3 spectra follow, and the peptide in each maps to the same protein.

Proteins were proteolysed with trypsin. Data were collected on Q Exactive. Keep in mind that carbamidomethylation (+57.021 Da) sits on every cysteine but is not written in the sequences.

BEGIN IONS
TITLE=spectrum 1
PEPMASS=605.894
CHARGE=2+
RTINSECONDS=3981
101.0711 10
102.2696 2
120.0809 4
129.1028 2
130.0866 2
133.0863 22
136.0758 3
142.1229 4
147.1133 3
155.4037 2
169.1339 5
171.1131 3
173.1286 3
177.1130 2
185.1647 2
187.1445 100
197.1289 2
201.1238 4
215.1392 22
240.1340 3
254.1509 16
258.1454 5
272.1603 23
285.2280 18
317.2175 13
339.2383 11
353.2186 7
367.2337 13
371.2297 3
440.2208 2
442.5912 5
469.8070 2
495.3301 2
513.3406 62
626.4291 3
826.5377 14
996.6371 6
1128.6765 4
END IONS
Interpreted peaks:
y1 147.1133
y3 317.2175
y5 513.3406
y6 626.4291
y8 826.5377
y10 996.6371
b2 215.1392
b3 272.1603
y1-H2O 129.1028
y1-NH3 130.0866
b2-H2O 197.1289
b3-H2O 254.1509
b4-H2O 367.2337
a2 187.1445
int(LG) 171.1131
int(IS-CO) 173.1286
int(IS) 201.1238
int(GIS-H2O) 240.1340
int(GIS) 258.1454
int(LGIS) 371.2297
Matches:
1) TLGISLIPVGIK (0.99)

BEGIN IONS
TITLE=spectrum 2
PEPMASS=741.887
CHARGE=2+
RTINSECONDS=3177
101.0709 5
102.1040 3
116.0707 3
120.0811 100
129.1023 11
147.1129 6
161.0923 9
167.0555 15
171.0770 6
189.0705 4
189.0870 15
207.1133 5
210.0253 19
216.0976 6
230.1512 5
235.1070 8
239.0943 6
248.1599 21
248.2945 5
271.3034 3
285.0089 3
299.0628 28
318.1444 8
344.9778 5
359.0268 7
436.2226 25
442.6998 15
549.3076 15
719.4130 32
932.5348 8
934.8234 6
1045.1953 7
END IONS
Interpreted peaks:
y1 147.1129
y2 248.1599
y4 436.2226
y5 549.3076
y7 719.4130
b2 189.0870
y1-H2O 129.1023
y2-H2O 230.1512
b2-H2O 171.0770
b3-H2O 318.1444
a2 161.0923
int(GM) 189.0705
int(SF-CO) 207.1133
int(SQ) 216.0976
int(SF) 235.1070
Imm-Q 101.0709
Imm-F 120.0811
Matches:
1) TSFSQNVGLIGMTK (0.99)

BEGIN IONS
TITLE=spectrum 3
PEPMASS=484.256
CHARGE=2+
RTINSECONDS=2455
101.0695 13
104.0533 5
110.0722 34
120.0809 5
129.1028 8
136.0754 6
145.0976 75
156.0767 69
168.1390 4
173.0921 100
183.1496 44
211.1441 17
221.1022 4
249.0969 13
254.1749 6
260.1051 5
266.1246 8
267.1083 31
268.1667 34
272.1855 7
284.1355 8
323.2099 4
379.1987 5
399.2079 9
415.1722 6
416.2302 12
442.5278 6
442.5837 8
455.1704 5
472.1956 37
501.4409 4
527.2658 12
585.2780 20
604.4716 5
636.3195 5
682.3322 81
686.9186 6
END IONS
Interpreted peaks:
y1 156.0767
y2 284.1355
y3 415.1722
y4 472.1956
y5 585.2780
y6 682.3322
b2 173.0921
y2-H2O 266.1246
y2-NH3 267.1083
y4-NH3 455.1704
b3-H2O 268.1667
a2 145.0976
int(IP-CO) 183.1496
int(IP) 211.1441
int(MQ) 260.1051
int(PLGM) 399.2079
int(PLGMQ) 527.2658
Imm-Q 101.0695
Imm-M 104.0533
Imm-H 110.0722
Matches:
1) TAIPLGMQH (0.99)

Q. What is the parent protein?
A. Xanthine permease (HMPREF9195_00174, A0AA87NTC7, Treponema medium).

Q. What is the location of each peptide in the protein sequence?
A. TAIPLGMQH (19-27), TLGISLIPVGIK (152-163), TSFSQNVGLIGMTK (316-329).

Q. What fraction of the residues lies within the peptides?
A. Coverage 8% (35/449 residues).